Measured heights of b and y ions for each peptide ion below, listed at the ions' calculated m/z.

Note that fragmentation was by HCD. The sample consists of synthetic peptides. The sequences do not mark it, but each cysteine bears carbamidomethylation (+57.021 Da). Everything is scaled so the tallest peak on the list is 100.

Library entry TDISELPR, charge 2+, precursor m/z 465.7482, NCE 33
<peaks>
175.119 / 42 = y(1)
217.082 / 100 = b(2)
330.166 / 4 = b(3)
417.198 / 9 = b(4)
</peaks>

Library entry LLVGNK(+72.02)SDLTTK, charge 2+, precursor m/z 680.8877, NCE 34
<peaks>
147.113 / 9 = y(1)
227.175 / 76 = b(2)
248.160 / 11 = y(2)
326.244 / 3 = b(3)
349.208 / 11 = y(3)
383.265 / 1 = b(4)
432.737 / 2 = y(7)^2+
462.292 / 12 = y(4)
489.759 / 4 = y(8)^2+
497.308 / 3 = b(5)
518.269 / 2 = y(9)^2+
567.804 / 20 = y(10)^2+
577.319 / 10 = y(5)
624.346 / 2 = y(11)^2+
664.351 / 35 = y(6)
864.467 / 19 = y(7)
899.483 / 2 = b(8)
978.510 / 14 = y(8)
1035.532 / 100 = y(9)
1134.600 / 58 = y(10)
1247.684 / 5 = y(11)
</peaks>

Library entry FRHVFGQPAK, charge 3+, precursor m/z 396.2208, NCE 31
<peaks>
147.113 / 100 = y(1)
218.150 / 13 = y(2)
221.121 / 32 = b(3)^2+
270.656 / 10 = b(4)^2+
304.177 / 17 = b(2)
315.203 / 60 = y(3)
324.179 / 16 = y(6)^2+
344.190 / 6 = b(5)^2+
372.701 / 7 = b(6)^2+
373.713 / 3 = y(7)^2+
436.730 / 58 = b(7)^2+
441.236 / 80 = b(3)
442.243 / 26 = y(8)^2+
500.283 / 25 = y(5)
540.304 / 27 = b(4)
647.351 / 48 = y(6)
687.373 / 5 = b(5)
744.394 / 10 = b(6)
746.420 / 3 = y(7)
872.453 / 22 = b(7)
</peaks>